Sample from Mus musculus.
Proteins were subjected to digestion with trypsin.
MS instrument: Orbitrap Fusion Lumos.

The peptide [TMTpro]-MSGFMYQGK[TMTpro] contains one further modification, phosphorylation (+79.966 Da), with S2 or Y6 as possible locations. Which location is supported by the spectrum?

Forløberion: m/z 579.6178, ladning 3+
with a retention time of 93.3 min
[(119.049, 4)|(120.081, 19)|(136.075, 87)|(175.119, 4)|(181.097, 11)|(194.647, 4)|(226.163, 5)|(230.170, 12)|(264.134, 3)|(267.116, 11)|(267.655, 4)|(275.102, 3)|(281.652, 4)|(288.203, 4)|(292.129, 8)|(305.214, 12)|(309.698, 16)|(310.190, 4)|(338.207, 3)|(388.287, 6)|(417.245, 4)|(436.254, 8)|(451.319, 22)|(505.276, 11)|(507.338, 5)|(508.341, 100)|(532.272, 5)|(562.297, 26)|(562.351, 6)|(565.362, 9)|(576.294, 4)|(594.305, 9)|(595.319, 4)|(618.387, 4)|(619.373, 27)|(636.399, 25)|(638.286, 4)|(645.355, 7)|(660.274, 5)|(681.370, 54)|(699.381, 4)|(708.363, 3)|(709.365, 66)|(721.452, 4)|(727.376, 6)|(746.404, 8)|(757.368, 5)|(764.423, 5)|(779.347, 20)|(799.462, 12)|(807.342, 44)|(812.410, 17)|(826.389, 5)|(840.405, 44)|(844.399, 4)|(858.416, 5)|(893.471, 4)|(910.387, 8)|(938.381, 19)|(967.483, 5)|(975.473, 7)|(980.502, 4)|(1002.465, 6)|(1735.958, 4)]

Putting the modification on S2 matches y4 at 799.462, b4 at 807.342 and b5 at 938.381; putting it on Y6 does not. Site = S2; peptide = [TMTpro]-MS[Phospho]GFMYQGK[TMTpro].

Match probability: 0.99
Fragment assignments:
451.32: y1
226.16: y1++
508.34: y2
636.40: y3
799.46: y4
436.25: b1
660.27: b3
807.34: b4
938.38: b5
618.39: y3-H2O
619.37: y3-NH3
310.19: y3-NH3++
505.28: b2-H3PO4
562.30: b3-H3PO4
709.37: b4-H3PO4
840.41: b5-H3PO4
779.35: a4
910.39: a5
264.13: int YQ-CO
292.13: int YQ
120.08: F immonium
136.08: Y immonium
305.21: tag ion